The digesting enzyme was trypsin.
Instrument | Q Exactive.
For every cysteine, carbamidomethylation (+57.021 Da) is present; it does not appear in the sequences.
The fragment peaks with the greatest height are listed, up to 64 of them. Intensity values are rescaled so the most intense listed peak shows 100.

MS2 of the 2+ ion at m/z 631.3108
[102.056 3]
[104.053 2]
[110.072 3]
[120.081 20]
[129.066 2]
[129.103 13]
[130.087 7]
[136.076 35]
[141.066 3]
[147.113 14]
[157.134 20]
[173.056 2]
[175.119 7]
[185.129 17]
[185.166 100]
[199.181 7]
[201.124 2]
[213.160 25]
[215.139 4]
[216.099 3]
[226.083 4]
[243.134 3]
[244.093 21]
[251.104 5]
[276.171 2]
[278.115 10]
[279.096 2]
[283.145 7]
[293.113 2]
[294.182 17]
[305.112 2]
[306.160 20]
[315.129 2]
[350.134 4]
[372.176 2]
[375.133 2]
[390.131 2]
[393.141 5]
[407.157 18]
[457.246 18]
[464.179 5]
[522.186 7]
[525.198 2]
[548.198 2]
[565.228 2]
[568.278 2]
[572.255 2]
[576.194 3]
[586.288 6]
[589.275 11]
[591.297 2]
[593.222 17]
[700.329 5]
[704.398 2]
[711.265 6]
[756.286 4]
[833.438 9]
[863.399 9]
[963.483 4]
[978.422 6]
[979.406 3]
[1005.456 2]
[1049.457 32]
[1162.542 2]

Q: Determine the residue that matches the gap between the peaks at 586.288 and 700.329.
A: Subtraction gives 114.041, which matches the residue mass of asparagine (N) (114.043).

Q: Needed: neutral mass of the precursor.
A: In daltons, 1260.607, from (m/z − 1.00728) × 2.

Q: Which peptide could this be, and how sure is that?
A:
- VIADYNEYFK (confident)

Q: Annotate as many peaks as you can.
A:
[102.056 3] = immonium E
[104.053 2] = ?
[110.072 3] = ?
[120.081 20] = immonium F
[129.066 2] = ?
[129.103 13] = y1-18
[130.087 7] = y1-17
[136.076 35] = immonium Y
[141.066 3] = ?
[147.113 14] = y1
[157.134 20] = internal-IA-28
[173.056 2] = ?
[175.119 7] = ?
[185.129 17] = internal-IA
[185.166 100] = a2
[199.181 7] = ?
[201.124 2] = ?
[213.160 25] = b2
[215.139 4] = ?
[216.099 3] = internal-NE-28
[226.083 4] = internal-NE-18
[243.134 3] = ?
[244.093 21] = internal-NE
[251.104 5] = internal-DY-28
[276.171 2] = y2-18
[278.115 10] = internal-YN
[279.096 2] = internal-DY
[283.145 7] = ?
[293.113 2] = internal-EY
[294.182 17] = y2
[305.112 2] = ?
[306.160 20] = ?
[315.129 2] = ?
[350.134 4] = internal-ADY
[372.176 2] = ?
[375.133 2] = ?
[390.131 2] = ?
[393.141 5] = internal-DYN
[407.157 18] = internal-YNE
[457.246 18] = y3
[464.179 5] = internal-ADYN
[522.186 7] = internal-DYNE
[525.198 2] = ?
[548.198 2] = ?
[565.228 2] = ?
[568.278 2] = y4-18
[572.255 2] = ?
[576.194 3] = ?
[586.288 6] = y4
[589.275 11] = ?
[591.297 2] = ?
[593.222 17] = ?
[700.329 5] = y5
[704.398 2] = ?
[711.265 6] = ?
[756.286 4] = ?
[833.438 9] = ?
[863.399 9] = y6
[963.483 4] = ?
[978.422 6] = y7
[979.406 3] = ?
[1005.456 2] = ?
[1049.457 32] = y8
[1162.542 2] = y9

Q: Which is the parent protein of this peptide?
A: Type I restriction enzyme endonuclease subunit (FUT82_15315, A0AAE6IVN0, Treponema phagedenis), residues 623 to 632.

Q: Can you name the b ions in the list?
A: b2.